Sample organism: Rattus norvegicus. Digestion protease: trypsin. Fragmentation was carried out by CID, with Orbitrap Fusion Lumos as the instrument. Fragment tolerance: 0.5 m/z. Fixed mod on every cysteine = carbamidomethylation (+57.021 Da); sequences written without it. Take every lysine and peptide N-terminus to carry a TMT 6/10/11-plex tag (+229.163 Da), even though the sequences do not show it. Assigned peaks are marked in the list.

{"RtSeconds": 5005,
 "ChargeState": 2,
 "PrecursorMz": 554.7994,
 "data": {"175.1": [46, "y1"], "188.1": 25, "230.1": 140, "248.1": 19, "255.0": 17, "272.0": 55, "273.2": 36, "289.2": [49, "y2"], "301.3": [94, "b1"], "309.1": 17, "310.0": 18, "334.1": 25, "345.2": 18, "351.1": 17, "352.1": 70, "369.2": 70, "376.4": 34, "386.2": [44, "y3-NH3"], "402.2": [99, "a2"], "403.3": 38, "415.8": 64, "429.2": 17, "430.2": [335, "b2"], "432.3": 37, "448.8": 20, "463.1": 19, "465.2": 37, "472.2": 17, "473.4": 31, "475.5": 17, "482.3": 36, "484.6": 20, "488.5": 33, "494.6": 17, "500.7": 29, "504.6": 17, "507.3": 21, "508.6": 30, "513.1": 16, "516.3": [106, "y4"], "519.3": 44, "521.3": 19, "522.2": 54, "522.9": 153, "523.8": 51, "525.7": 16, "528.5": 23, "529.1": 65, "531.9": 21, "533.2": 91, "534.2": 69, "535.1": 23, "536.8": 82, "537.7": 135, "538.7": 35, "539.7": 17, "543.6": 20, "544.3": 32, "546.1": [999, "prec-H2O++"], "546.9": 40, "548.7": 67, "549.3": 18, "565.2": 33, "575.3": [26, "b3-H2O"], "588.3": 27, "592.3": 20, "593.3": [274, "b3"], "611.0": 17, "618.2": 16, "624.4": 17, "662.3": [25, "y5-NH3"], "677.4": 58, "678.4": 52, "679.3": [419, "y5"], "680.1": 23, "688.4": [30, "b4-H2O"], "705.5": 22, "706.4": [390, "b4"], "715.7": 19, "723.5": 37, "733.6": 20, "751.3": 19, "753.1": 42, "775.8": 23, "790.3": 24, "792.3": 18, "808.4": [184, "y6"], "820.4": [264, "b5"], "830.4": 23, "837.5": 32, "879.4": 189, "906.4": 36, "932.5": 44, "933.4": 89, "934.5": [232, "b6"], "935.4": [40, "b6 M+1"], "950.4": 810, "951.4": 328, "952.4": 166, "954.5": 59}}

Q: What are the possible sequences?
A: AEYLNNR - 0.99

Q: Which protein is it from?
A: Plasminogen (Plg, Q01177), residues 734 to 740.